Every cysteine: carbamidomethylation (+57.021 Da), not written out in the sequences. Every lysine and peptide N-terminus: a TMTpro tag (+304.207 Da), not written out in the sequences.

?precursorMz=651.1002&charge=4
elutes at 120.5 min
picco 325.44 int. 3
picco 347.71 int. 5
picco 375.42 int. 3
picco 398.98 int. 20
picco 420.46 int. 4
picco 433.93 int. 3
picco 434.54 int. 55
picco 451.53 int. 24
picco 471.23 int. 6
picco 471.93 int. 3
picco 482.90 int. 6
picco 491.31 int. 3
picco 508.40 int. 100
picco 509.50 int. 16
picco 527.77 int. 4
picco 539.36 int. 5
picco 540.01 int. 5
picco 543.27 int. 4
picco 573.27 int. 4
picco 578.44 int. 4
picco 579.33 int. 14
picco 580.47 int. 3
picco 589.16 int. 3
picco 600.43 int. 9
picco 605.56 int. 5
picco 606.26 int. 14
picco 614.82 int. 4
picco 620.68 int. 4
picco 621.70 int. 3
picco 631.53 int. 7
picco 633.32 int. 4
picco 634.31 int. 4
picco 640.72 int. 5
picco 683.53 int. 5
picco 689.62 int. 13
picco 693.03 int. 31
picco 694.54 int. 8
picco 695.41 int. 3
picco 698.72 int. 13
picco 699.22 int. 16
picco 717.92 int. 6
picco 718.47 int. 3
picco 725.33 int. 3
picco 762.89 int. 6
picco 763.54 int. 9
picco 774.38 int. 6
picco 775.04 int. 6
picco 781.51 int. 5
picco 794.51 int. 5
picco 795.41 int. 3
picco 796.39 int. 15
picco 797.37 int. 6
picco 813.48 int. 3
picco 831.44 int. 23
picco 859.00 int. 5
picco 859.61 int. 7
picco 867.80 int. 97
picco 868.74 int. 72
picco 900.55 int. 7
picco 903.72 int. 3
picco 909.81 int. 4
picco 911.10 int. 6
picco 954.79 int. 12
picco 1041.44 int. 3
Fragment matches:
451.53,y1
508.40,y2
694.54,y3
781.51,y4
903.72,y13 2+
578.44,b3
796.39,b5
398.98,b5 2+
434.54,b6 2+
831.44,b13 2+
954.79,b15 2+
867.80,y12 2+ or b6
509.50,y2 M+1
695.41,y3 M+1
797.37,b5 M+1
Best candidate: SVSAFAPICNPVLCSWGK, probability 0.99
Calculated monoisotopic mass: 2600.3740 Da; Explained intensity: 51%; Bonds covered: 8 of 17; Protein: S-formylglutathione hydrolase (Esd, Q9R0P3); Protein positions: 168-185; Stretches of unproven order: S1-S3, A4-F5, P7-L13

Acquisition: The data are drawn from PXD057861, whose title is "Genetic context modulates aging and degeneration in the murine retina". Species of origin: Mus musculus. Recorded for this sample: material: retina; mixed conditions: nine mouse strains at 4, 12 and 18 months, both sexes, plus pooled carrier channel. Enzyme: trypsin. Instrument = Orbitrap Eclipse; fragmentation = CID. Low-resolution MS/MS; allow 0.5 m/z on fragment masses.